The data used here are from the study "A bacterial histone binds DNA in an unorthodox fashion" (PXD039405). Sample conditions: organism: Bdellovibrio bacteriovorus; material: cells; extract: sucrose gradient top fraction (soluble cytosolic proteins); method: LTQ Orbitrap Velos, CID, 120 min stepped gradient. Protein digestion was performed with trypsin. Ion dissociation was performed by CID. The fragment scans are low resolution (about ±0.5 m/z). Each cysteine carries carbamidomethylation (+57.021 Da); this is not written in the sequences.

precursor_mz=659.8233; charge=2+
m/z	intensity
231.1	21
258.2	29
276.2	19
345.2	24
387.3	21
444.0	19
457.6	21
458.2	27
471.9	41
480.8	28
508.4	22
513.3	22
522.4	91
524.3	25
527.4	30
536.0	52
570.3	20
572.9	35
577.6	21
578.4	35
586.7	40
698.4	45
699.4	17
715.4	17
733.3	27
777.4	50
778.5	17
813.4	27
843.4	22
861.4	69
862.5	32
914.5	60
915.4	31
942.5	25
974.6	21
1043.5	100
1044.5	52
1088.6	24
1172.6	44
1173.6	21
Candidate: TENLYRHEEK
How sure: very strong
Close rivals: none found
Modifications: none | Chemical formula: C56H87N17O20 | Precursor mass error: +0.5 ppm | Matched intensity: 63% | Source protein: site-specific DNA-methyltransferase (adenine-specific) (hsdM, Q6MH61) | Organism: Bdellovibrio bacteriovorus | Measured neutral mass: 1317.632 Da
Peak labels: y2+ 276.2, y5+ 698.4, y6+ 861.4, y7+ 974.6, y8+ 1088.6, b2+ 231.1, b3+ 345.2, b4+ 458.2, b6+ 777.4, b7+ 914.5, b8+ 1043.5, b8++ 522.4, b9+ 1172.6, y2-H2O+ 258.2, y4-H2O+ 524.3, y6-H2O+ 843.4, y5+ isotope 699.4, b6+ isotope 778.5, y6+ isotope 862.5, b7+ isotope 915.4, b8+ isotope 1044.5, b9+ isotope 1173.6